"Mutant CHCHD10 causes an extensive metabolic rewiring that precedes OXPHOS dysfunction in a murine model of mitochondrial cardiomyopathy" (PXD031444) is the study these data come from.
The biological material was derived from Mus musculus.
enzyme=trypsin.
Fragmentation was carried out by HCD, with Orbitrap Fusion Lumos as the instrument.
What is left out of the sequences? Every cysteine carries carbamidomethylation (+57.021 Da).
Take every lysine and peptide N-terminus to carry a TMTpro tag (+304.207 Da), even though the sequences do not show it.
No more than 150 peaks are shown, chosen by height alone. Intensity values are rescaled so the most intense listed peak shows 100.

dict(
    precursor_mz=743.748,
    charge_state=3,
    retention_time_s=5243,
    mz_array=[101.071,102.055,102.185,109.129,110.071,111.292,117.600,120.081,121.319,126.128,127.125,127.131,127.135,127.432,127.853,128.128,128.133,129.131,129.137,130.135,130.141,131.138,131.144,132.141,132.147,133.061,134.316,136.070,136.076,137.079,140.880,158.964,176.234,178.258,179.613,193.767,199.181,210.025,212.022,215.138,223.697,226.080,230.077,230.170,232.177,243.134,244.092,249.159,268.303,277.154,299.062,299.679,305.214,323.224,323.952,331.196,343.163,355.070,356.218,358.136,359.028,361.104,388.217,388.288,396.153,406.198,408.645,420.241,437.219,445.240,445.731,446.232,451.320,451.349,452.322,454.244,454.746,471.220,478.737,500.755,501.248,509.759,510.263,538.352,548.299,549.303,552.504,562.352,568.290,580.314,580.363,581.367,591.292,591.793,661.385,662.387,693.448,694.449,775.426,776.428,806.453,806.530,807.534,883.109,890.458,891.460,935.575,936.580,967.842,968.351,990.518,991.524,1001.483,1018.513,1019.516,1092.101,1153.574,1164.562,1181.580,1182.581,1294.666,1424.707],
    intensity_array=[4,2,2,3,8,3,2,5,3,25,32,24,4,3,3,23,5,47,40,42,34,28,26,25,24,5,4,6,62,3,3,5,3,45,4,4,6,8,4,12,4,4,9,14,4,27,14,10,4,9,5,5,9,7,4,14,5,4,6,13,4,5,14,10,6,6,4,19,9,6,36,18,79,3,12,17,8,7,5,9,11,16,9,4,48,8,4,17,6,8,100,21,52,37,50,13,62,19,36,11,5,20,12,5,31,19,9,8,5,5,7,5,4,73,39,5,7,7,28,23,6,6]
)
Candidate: DQLNDQYLELLEK
Match probability: 0.99
Molecular formula: C87[13C]14H163N19[15N]4O32
Monoisotopic mass: 2228.2186 Da
Bonds covered: 12 of 12
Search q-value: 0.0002
Observed mass: 2228.222 Da
Residues whose order the peaks leave open: none
Ions assigned: y2 at 580.363, y1 at 451.320, b6 at 1018.513, imm Y at 136.076, y3 at 693.448, b3 at 661.385, b2 at 548.299, tag reporter at 129.131, tag reporter at 130.135, tag reporter at 129.137, b6+i at 1019.516, b4 at 775.426, tag reporter at 130.141, tag reporter at 127.125, b5 at 890.458, b7 at 1181.580, tag reporter at 131.138, LE internal at 243.134, tag reporter at 131.144, tag reporter at 132.141, tag reporter at 126.128, tag reporter at 132.147, tag reporter at 127.131, tag reporter at 128.128, b7+i at 1182.581, y2+i at 581.367, y4 at 806.530, y3+i at 694.449, b1 at 420.241, b5+i at 891.460, y2-H2O at 562.352, DQ internal at 244.092, NDQ internal at 358.136, b3+i at 662.387, y4+i at 807.534, LE-CO internal at 215.138, y1+i at 452.322, b4+i at 776.428, YL-CO internal at 249.159, y5 at 935.575, tag ion at 305.214, ND internal at 230.077, YL internal at 277.154, y5+i at 936.580, b2+i at 549.303, QLND internal at 471.220, a6 at 990.518, a7 at 1153.574, YLE internal at 406.198, LEL internal at 356.218, b8 at 1294.666, tag reporter at 128.133, a6+i at 991.524, LND internal at 343.163, b6-NH3 at 1001.483, imm Q at 101.071, tag reporter at 127.135, imm Y+i at 137.079, imm E at 102.055